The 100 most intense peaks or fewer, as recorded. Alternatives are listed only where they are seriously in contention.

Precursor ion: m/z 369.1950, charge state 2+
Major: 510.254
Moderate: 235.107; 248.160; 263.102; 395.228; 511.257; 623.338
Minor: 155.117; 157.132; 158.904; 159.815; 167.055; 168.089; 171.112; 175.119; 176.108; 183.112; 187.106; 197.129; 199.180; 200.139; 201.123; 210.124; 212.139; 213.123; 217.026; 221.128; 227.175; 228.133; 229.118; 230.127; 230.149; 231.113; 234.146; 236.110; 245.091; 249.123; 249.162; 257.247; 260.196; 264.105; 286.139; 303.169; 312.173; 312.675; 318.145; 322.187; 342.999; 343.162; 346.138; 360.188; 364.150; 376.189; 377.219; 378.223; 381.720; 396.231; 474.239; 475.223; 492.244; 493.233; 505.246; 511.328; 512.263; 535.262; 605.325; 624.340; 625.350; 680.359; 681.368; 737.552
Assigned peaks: y2 +TK (248.160), y3 +F (395.228), y4 +D (510.254), y5 +L (623.338), y5++ (312.173), y6 +G (680.359), b3 +GGL (228.133), b4 +D (343.162), y2-H2O (230.149), y3-H2O (377.219), y4-H2O (492.244), y4-NH3 (493.233), y5-H2O (605.325), y5-H2O++ (303.169), b3-H2O (210.124), a3 (200.139), precursor-H2O++ (360.188), internal GL (171.112), internal LD-CO (201.123), internal FT-CO (221.128), internal LD (229.118), internal FT-H2O (231.113), internal DF-CO (235.107), internal FT (249.123), internal DF (263.102), internal GLD (286.139), internal DFT-H2O (346.138), internal DFT (364.150), internal LDF (376.189), internal DF-CO iso1 (236.110), y2 iso1 (249.162), internal DF iso1 (264.105), y5++ iso1 (312.675), y3-H2O iso1 (378.223), y3 iso1 (396.231), y4 iso1 (511.257), y4 iso2 (512.263), y5 iso1 (624.340), y6 iso1 (681.368)
Hits:
* GGLDFTK (high)
Calculated monoisotopic mass: 736.3756 Da | Intensity explained: 89% | Backbone bonds with an ion: 5 of 6 | Precursor neutral mass: 736.375 Da

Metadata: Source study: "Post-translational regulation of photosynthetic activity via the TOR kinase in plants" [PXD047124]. The sample derives from Nicotiana benthamiana. Agroinfiltrated leaves; biotin-labelled proteins enriched on streptavidin beads, or GFP-fusions immunoprecipitated with anti-GFP nanobody beads; on-bead or S-trap trypsin digestion; C18 nanoLC, Q Exactive Plus positive mode, top-10 DDA. Sample conditions: material: leaf; treatment: biotin labelling; time: 30 min; extract: streptavidin enrichment of biotinylated proteins. Protein digestion was performed with trypsin. Fragmentation = HCD.